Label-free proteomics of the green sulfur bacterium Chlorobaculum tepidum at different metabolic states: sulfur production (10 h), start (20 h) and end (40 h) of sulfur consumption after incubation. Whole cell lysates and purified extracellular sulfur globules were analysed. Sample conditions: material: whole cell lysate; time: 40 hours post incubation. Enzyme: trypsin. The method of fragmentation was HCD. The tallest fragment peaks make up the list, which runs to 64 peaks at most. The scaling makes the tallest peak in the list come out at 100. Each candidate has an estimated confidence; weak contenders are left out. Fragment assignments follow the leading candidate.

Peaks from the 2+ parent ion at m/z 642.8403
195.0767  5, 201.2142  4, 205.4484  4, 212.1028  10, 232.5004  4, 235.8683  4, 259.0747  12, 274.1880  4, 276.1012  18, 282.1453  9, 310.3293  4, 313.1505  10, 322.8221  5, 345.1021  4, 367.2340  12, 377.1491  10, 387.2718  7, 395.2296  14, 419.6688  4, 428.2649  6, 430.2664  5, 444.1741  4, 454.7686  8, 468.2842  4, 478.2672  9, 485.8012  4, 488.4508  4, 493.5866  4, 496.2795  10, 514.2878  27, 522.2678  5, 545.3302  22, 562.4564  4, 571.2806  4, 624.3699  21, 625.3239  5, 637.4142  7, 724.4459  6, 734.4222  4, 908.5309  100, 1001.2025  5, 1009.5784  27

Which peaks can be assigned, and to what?
| m/z | ion |
|---|---|
| 274.1880 | y2 |
| 387.2718 | y3 |
| 637.4142 | y5 |
| 724.4459 | y6 |
| 908.5309 | y8 |
| 454.7686 | y8²⁺ |
| 1009.5784 | y9 |
| 276.1012 | b2 |
| 377.1491 | b3 |
| 212.1028 | b2-CH4SO |
| 259.0747 | b2-NH3 |
| 313.1505 | b3-CH4SO |
| 522.2678 | internal PSSHI |

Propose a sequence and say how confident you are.
1. M[+15.9949]QTPSSHIIVR, 0.99

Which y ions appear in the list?
y2, y3, y5, y6, y8 and y9.